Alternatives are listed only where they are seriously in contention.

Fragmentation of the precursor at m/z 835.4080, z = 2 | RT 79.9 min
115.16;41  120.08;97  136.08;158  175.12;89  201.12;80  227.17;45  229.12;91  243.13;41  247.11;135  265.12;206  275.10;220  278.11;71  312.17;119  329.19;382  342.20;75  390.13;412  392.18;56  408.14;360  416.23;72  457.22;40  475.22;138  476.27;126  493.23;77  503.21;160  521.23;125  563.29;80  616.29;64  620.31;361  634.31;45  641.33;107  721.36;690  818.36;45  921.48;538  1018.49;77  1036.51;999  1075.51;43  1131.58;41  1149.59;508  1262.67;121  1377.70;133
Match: EYDLLDSITGSFPGR [0.99]
Precursor mass error: +1.2 ppm
Explained intensity: 89%
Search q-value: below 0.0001
Order taken from the database: E1-Y2, S7-I8, S11-F12, P13-G14
Fragment ions:
ion	m/z
immonium F	120.08
immonium Y	136.08
y1	175.12
int SI	201.12
int LL	227.17
int DL	229.12
a2	265.12
b2-18	275.10
y3-17	312.17
y3	329.19
int DLL	342.20
b3-18	390.13
int YDL	392.18
b3	408.14
a4	493.23
b4-18	503.21
b4	521.23
y5	563.29
b5-18	616.29
y6	620.31
b5	634.31
y7	721.36
b7-18	818.36
y9	921.48
y10-18	1018.49
y10	1036.51
y11-18	1131.58
y11	1149.59
y12	1262.67
y13	1377.70

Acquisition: The sample was obtained from Maribacter sp. MAR_2009_72. Sample conditions: strain: MAR_2009_72 (DSM 29384); material: cells; medium: HaHa_100V with 0.3 g/L casamino acids; treatment: galactose; dose: 2 g/L; time: harvest at OD600 0.25. Digestion was done with trypsin. Fragmentation was carried out by HCD, with Q Exactive HF as the instrument.